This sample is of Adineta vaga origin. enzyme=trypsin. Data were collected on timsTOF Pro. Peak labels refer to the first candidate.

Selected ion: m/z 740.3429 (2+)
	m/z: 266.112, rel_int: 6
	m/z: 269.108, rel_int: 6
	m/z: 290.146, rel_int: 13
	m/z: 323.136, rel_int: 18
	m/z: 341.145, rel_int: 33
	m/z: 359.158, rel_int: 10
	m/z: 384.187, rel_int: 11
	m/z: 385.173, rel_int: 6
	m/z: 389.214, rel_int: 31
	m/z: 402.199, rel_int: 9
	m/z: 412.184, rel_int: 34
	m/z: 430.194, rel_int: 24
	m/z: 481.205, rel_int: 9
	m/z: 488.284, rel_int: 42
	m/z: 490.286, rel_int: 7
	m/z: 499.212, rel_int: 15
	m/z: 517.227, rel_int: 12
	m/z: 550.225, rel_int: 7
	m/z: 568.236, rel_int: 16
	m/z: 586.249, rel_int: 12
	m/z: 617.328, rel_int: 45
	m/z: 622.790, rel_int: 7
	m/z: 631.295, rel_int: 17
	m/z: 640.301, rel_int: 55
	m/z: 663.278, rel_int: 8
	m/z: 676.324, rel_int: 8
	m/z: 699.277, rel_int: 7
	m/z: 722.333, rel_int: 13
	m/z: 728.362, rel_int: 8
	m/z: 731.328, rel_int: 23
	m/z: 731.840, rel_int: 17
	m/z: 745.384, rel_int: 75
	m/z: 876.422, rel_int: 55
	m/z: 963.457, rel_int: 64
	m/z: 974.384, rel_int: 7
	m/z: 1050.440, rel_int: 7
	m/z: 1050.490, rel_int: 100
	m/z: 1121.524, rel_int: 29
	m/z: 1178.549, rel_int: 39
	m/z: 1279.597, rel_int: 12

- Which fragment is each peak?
  * 290.146 = y2+
* 341.145 = b4-H2O+
* 359.158 = b4+
* 389.214 = y3+
* 402.199 = a5+
* 412.184 = b5-H2O+
* 430.194 = b5+
* 488.284 = y4+
* 499.212 = b6-H2O+
* 517.227 = b6+
* 586.249 = b7-H2O+
* 617.328 = y5+
* 631.295 = y12-H2O++
* 640.301 = y12++
* 728.362 = y6-NH3+
* 745.384 = y6+
* 876.422 = y7+
* 963.457 = y8+
* 974.384 = b10-H2O+
* 1050.490 = y9+
* 1121.524 = y10+
* 1178.549 = y11+
* 1279.597 = y12+

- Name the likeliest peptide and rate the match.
  EATGASSMQEVVDR - very high

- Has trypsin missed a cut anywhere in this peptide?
  None.

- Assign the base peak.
  Assignment for m/z 1050.490: y9+, i.e. the last 9 residues (SSMQEVVDR), charge 1+.

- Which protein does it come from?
  ODAD1 central coiled coil region domain-containing protein (BJG266_LOCUS43786, A0A815U5K1, Adineta steineri), residues 311 to 324.